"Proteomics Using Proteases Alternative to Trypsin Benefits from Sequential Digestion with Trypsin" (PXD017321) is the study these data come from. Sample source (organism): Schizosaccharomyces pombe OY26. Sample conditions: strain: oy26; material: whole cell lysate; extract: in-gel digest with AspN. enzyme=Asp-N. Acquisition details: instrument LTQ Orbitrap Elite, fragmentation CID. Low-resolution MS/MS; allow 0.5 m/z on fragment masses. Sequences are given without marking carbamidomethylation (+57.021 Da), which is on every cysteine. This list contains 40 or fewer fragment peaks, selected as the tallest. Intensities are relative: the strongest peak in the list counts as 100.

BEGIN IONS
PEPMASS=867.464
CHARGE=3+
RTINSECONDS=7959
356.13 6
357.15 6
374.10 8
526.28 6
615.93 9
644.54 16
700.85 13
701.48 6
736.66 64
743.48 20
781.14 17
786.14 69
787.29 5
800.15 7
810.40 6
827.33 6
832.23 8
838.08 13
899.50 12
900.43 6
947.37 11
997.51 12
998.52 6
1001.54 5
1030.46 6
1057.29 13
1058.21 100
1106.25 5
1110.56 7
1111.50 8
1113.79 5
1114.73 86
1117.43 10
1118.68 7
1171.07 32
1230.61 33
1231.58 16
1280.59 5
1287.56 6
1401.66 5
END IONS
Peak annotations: y4 374.10, y9 899.50, y10 +M 1030.46, b8 947.37, b10 +GL 1117.43, b11 +I 1230.61, b11^2 615.93, b12 +G 1287.56, b12^2 644.54, b13^2 +L 700.85, b14^2 +A 736.66, b15^2 +V 786.14, b20^2 1057.29, b22^2 +IL 1171.07, y4-H2O 356.13, y4-NH3 357.15, y11-H2O 1111.50, y9 M+1 900.43, b11 M+1 1231.58
Possible peptides:
- [Acetyl]-SQKEVADFGLIGLAVMGQNLILNGA	confident, 99%
Formula: C115H190N30O36S | Calculated mass: 2599.3680 Da | Cleavages seen: 11 of 24 | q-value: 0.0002 | Protein match: 6-phosphogluconate dehydrogenase, decarboxylating (SPBC660.16, P78812) | Position in protein: 2-26 | Taxon: Schizosaccharomyces pombe | Order not fixed by the main ion series: S1-F8, G9-L10, G17-L20, N23-A25